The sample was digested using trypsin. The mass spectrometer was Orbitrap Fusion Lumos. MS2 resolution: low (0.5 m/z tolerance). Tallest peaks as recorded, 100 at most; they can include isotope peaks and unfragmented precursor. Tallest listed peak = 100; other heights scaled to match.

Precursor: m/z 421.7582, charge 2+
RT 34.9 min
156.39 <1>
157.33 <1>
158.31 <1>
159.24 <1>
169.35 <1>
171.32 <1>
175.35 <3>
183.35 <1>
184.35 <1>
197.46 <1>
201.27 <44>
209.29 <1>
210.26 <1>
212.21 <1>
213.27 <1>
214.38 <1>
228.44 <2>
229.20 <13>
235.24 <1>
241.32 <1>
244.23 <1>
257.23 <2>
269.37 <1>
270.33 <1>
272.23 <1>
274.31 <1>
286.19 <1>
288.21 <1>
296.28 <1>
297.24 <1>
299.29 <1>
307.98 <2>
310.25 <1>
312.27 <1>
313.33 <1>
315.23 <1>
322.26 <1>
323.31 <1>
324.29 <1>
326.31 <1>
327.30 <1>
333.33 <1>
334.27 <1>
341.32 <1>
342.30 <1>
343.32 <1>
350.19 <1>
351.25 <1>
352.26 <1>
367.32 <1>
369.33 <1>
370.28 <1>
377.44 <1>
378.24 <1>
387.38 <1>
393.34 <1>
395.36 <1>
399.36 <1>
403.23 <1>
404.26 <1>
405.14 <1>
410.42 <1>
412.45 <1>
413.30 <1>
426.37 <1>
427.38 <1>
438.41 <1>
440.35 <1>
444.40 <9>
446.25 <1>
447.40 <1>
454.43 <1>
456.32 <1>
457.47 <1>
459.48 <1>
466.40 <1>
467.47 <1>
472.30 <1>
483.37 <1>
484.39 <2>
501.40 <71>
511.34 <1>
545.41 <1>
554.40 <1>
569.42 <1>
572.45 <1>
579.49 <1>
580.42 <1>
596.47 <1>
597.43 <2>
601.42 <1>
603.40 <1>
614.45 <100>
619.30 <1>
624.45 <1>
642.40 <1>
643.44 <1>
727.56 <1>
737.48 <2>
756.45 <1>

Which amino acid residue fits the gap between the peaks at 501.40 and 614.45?
Peak-to-peak difference 113.05; matches leucine or isoleucine (L/I), residue mass 113.08.

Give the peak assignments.
y1 +R: 175.35
y4 +GLV: 444.40
y5 +G: 501.40
y6 +L: 614.45
y6²⁺: 307.98
b2 +DI: 229.20
y6-NH3: 597.43
a2: 201.27

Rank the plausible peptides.
DILGGLVR [secure, 99%]

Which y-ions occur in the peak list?
y1, y4, y5 and y6.

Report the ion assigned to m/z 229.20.
The peak at m/z 229.20 belongs to b2, i.e. the first 2 residues (DI), charge 1+.

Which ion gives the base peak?
The m/z 614.45 peak is y6, meaning the last 6 residues (LGGLVR), charge 1+.

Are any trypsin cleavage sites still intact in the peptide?
Missed cleavages: none.